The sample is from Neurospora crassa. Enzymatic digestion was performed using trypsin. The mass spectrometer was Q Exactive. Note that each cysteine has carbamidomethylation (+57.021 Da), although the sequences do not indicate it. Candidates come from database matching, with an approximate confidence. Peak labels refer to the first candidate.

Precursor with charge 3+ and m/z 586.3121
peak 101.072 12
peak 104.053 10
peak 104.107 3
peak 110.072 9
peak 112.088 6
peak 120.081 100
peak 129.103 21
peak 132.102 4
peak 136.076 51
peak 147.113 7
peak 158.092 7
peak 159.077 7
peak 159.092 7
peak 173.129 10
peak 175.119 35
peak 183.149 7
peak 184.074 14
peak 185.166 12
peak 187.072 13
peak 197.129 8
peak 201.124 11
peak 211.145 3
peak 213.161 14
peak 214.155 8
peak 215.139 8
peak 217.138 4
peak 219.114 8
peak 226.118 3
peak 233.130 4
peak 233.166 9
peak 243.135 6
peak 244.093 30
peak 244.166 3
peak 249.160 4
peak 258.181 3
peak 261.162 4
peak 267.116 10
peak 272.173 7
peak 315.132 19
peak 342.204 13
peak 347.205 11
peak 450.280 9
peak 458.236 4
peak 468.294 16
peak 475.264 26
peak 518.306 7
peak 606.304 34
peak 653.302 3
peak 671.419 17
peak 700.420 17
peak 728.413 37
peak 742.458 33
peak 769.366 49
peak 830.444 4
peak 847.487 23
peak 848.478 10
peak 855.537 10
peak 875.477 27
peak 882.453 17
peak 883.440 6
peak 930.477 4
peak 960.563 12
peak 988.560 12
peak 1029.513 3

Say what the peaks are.
101.072 [Imm-Q], 104.053 [Imm-M], 112.088 [Imm-R-NH3], 120.081 [Imm-F], 136.076 [Imm-Y], 158.092 [y1-NH3], 175.119 [y1], 183.149 [internal PL-CO], 197.129 [internal LT-H2O], 211.145 [internal PL], 215.139 [internal LT], 233.166 [internal FL-CO], 261.162 [internal FL], 347.205 [y3], 450.280 [b4-H2O], 458.236 [y4-NH3], 468.294 [b4], 475.264 [y4], 606.304 [y5], 700.420 [a6], 728.413 [b6], 769.366 [y6], 847.487 [a7], 875.477 [b7], 882.453 [y7], 960.563 [a8], 988.560 [b8], 1029.513 [y8]

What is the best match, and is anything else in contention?
1) RPLTPYFLYMQTAR 99%

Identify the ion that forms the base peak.
At m/z 120.081: Imm-F, corresponding to the immonium ion of phenylalanine.

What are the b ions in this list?
b4, b6, b7 and b8.

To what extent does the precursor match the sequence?
The calculated value is m/z 586.3116, and the resulting error is +0.8 ppm.

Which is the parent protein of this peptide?
HMG box domain-containing protein (NCU03126, Q7SFW9), residues 116 to 129.